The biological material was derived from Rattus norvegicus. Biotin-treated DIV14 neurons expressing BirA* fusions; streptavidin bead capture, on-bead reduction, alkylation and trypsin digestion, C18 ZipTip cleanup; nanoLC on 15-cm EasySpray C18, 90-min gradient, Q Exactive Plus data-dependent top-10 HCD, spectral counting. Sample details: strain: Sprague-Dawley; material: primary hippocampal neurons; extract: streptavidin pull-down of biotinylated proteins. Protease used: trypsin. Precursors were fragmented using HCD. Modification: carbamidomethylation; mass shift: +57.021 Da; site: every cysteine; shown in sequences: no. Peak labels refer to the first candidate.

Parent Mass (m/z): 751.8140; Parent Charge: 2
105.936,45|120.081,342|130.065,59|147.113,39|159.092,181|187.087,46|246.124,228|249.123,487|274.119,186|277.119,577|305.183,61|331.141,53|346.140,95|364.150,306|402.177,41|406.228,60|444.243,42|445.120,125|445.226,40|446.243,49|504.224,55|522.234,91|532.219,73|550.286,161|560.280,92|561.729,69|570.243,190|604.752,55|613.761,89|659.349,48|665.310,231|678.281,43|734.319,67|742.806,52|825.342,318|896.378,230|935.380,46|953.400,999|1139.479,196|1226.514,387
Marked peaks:
| m/z | ion |
|---|---|
| 120.08 | imm F |
| 147.11 | y1 |
| 159.09 | imm W |
| 246.12 | int. SW-CO |
| 249.12 | a2 |
| 274.12 | int. SW |
| 277.12 | b2 |
| 305.18 | y3 |
| 331.14 | int. SWG |
| 346.14 | b3-H2O |
| 364.15 | b3 |
| 402.18 | int. SWGA |
| 406.23 | y4 |
| 532.22 | b4-H2O |
| 550.29 | y6 |
| 561.73 | y11-NH3²⁺ |
| 570.24 | y11²⁺ |
| 604.75 | y12-H2O²⁺ |
| 613.76 | y12²⁺ |
| 665.31 | y7 |
| 742.81 | precursor-H2O²⁺ |
| 825.34 | y8 |
| 896.38 | y9 |
| 953.40 | y10 |
| 1139.48 | y11 |
| 1226.51 | y12 |
Best match: FESWGACDGSTGTK [high, 99%]
Modifications: only the fixed ones
Molecular formula: C63H91N17O24S
Calculated mass: 1501.6144 Da
Precursor error: -0.6 ppm
Bonds covered: 10 of 13
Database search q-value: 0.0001
Source protein: Midkine (Mdk, Q9R1S9)
Taxon: Rattus norvegicus
Precursor neutral mass: 1501.613 Da
Order not fixed by the main ion series: F1-E2, G9-S10, G12-T13